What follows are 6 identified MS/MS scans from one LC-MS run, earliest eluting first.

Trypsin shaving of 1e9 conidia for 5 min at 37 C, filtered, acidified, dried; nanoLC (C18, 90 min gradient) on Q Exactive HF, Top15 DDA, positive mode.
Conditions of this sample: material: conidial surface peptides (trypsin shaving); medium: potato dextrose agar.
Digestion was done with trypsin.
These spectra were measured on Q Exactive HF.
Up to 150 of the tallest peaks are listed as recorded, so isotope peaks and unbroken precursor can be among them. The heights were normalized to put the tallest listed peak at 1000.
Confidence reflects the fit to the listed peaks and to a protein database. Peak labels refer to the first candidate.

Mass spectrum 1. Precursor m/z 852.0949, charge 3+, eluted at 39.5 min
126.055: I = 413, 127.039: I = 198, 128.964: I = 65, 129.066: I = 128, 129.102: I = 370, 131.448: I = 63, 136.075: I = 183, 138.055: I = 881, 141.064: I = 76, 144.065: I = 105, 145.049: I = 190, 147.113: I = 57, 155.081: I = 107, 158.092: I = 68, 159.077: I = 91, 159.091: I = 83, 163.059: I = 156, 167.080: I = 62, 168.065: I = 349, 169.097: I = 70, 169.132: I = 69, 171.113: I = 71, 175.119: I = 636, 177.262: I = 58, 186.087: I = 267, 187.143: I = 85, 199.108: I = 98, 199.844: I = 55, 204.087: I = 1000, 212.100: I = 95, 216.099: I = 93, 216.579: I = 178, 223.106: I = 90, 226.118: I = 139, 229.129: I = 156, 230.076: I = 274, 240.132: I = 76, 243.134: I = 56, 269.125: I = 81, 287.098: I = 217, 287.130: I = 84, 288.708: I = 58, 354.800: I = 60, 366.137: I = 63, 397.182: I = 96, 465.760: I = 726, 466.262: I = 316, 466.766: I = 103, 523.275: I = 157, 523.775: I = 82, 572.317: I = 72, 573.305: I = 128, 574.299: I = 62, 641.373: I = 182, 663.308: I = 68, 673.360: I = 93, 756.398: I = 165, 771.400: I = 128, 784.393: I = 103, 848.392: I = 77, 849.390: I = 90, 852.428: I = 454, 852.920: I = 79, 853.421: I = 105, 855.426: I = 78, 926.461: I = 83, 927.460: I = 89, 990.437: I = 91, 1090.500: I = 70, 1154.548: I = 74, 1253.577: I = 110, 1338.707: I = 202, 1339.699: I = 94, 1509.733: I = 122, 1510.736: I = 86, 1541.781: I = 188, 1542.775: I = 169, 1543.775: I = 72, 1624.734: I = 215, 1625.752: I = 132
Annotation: 129.066 = b2, 158.092 = a3, 175.119 = y1, 186.087 = b3, 216.099 = internal GTG, 397.182 = b6-H2O, 465.760 = y8++, 466.262 = y8++ isotope, 466.766 = y8++ 2nd isotope, 523.275 = y9++, 523.775 = y9++ isotope, 574.299 = y5, 673.360 = y6, 771.400 = y14++, 1509.733 = b18, 1510.736 = b18 isotope, 1541.781 = y14, 1542.775 = y14 isotope, 1543.775 = y14 2nd isotope
Peptide: GAGAGTGQTALGAGRPADDTRVNLGDR
Conf.: good
Monoisotopic mass: 2553.2644 Da

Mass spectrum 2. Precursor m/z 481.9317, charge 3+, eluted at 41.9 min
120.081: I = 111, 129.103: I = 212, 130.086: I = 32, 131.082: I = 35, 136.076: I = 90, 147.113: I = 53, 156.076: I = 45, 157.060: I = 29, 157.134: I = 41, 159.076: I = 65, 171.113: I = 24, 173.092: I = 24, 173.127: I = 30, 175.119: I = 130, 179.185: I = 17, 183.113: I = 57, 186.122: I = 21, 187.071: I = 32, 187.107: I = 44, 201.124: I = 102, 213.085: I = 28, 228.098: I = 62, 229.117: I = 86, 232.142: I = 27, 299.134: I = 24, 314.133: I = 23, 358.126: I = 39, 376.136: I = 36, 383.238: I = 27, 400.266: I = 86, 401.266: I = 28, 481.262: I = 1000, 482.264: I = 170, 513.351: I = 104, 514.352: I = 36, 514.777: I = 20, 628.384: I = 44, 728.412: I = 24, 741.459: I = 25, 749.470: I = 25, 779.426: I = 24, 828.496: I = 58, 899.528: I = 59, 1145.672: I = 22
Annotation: 175.119 = y1, 201.124 = a2, 229.117 = b2, 383.238 = y3-NH3, 400.266 = y3, 401.266 = y3 isotope, 513.351 = y4, 514.352 = y4 isotope, 628.384 = y5, 741.459 = y6, 828.496 = y7, 899.528 = y8
Peptide: LDASSAASLDIPKR
Conf.: firm
Monoisotopic mass: 1442.7729 Da

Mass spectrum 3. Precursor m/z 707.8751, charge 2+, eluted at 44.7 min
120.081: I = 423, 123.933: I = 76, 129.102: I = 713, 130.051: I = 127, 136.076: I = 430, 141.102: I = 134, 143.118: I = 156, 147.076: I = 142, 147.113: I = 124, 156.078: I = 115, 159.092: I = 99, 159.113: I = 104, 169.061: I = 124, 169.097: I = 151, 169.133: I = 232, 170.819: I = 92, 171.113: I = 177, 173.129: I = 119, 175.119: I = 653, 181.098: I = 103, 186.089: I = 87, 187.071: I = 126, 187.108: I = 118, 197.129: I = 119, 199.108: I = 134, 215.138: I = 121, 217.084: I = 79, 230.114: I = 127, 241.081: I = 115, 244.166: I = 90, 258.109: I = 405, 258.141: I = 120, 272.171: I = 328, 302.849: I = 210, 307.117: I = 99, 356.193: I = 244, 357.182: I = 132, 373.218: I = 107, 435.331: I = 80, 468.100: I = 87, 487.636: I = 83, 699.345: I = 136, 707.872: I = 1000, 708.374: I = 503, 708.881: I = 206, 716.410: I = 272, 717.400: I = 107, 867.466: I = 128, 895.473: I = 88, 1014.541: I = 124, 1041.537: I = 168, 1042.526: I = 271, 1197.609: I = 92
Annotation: 120.081 = immonium F, 130.051 = b1, 169.061 = b2-H2O, 175.119 = y1, 187.071 = b2, 230.114 = a3, 258.109 = b3, 356.193 = y3-NH3, 357.182 = b4, 373.218 = y3, 699.345 = b7, 707.872 = prec++, 708.374 = prec++ isotope, 708.881 = prec++ 2nd isotope, 716.410 = y6, 867.466 = a9, 895.473 = b9, 1014.541 = a10, 1041.537 = y9-NH3, 1042.526 = b10
Peptide: [+42.0106]-SGAVGREPVFPTR
Conf.: firm
Monoisotopic mass: 1413.7365 Da

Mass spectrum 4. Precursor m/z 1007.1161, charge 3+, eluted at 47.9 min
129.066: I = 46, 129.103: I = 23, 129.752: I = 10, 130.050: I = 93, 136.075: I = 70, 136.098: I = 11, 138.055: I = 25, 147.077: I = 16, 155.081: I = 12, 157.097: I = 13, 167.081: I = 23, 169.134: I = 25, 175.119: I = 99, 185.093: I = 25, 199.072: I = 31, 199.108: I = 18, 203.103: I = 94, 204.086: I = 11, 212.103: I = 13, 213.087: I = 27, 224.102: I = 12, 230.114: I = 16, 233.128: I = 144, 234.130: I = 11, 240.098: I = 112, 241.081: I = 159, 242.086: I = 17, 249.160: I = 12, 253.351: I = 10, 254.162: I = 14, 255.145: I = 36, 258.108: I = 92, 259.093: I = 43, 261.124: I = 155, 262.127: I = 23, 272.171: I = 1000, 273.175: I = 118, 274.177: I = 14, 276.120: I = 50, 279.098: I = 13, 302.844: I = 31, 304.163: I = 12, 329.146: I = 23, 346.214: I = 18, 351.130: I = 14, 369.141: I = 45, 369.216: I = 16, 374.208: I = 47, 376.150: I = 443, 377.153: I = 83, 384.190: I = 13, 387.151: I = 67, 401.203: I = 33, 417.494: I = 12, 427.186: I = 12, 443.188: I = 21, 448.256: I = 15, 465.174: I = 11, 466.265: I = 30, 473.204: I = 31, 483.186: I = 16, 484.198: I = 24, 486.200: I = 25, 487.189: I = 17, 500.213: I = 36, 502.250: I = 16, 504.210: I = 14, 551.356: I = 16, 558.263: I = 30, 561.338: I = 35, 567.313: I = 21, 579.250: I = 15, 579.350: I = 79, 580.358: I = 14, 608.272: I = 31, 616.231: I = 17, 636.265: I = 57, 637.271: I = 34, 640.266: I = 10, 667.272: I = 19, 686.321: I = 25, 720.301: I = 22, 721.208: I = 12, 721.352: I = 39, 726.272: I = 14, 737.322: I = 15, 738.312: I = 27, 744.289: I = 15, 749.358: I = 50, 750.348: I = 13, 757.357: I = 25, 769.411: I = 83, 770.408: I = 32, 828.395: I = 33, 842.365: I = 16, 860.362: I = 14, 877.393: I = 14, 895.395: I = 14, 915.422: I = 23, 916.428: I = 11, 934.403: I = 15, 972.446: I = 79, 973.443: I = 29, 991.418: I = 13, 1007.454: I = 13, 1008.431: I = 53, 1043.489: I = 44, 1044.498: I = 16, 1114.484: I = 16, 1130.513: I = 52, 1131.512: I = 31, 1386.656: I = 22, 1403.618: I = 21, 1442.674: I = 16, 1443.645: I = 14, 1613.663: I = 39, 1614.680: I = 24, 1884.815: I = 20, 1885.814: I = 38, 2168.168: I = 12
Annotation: 129.066 = internal AG, 130.050 = b1, 136.075 = immonium Y, 155.081 = internal GP, 157.097 = internal PS-CO, 167.081 = internal PS-H2O, 175.119 = y1, 185.093 = internal PS, 212.103 = internal ASA-H2O, 213.087 = internal DP, 230.114 = internal ASA, 233.128 = internal PY-CO, 234.130 = internal PY-CO isotope, 240.098 = internal EQ-H2O, 241.081 = b2-H2O, 242.086 = b2-H2O isotope, 254.162 = y2-H2O, 255.145 = y2-NH3, 258.108 = internal EQ, 259.093 = b2, 261.124 = internal PY, 262.127 = internal PY isotope, 272.171 = y2, 273.175 = y2 isotope, 274.177 = y2 2nd isotope, 279.098 = internal YD, 329.146 = internal PSGS, 369.141 = b3-H2O, 374.208 = internal PYI, 376.150 = internal PYD, 377.153 = internal PYD isotope, 387.151 = b3, 427.186 = y4-NH3, 443.188 = internal PSGSN, 473.204 = internal PYDP, 484.198 = b4, 500.213 = internal PSGSNG, 504.210 = internal QPYD, 558.263 = y5, 636.265 = internal PYDPY, 637.271 = internal PYDPY isotope, 686.321 = y6, 744.289 = b6-H2O, 757.357 = y7, 828.395 = y8, 842.365 = y19-NH3++, 915.422 = y9, 916.428 = y9 isotope, 934.403 = y21-NH3++, 972.446 = y10, 973.443 = y10 isotope, 1043.489 = y11, 1044.498 = y11 isotope, 1130.513 = y12, 1131.512 = y12 isotope, 1442.674 = y16, 1884.815 = y21, 1885.814 = y21 isotope
Peptide: [+42.0106]-SEQPYDPYIPSGSNGPSASAGSAAQNGDPR
Conf.: firm
Monoisotopic mass: 3018.3228 Da

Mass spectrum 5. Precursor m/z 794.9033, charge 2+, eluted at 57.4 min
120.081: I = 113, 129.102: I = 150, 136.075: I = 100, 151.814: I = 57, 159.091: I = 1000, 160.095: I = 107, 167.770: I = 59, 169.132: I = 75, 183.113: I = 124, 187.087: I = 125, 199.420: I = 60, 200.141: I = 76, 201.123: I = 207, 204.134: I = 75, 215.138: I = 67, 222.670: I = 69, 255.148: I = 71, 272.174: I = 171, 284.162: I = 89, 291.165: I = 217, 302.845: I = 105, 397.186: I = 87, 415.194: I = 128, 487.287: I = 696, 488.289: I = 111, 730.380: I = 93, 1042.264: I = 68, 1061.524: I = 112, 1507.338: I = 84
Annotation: 129.102 = y1-H2O, 159.091 = immonium W, 160.095 = immonium W isotope, 201.123 = a2, 204.134 = y2, 215.138 = internal IT, 284.162 = internal PVS, 291.165 = y3, 397.186 = b3-H2O, 415.194 = b3, 487.287 = y5, 488.289 = y5 isotope, 730.380 = y7, 1061.524 = y10
Peptide: EVWITETGWPVSGK
Conf.: good
Monoisotopic mass: 1587.7933 Da

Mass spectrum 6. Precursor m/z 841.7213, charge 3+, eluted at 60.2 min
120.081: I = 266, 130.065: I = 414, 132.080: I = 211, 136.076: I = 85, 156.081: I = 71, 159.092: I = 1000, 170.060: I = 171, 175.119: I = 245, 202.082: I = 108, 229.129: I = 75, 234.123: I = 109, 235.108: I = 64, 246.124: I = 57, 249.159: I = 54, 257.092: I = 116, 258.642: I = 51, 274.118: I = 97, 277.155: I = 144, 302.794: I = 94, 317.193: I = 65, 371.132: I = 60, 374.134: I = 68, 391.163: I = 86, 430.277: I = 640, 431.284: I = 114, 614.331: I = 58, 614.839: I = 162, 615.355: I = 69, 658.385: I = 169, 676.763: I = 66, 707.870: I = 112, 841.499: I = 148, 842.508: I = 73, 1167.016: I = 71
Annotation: 120.081 = immonium F, 159.092 = immonium W, 175.119 = y1, 202.082 = internal SN, 229.129 = y2-NH3, 246.124 = a2, 274.118 = b2, 317.193 = y3, 371.132 = b3-NH3, 391.163 = internal NFE, 430.277 = y4, 431.284 = y4 isotope, 614.839 = y10++, 658.385 = y6, 707.870 = y12++
Peptide: WSNFEDQSDADWLRDIDLAAR
Conf.: good
Monoisotopic mass: 2522.1462 Da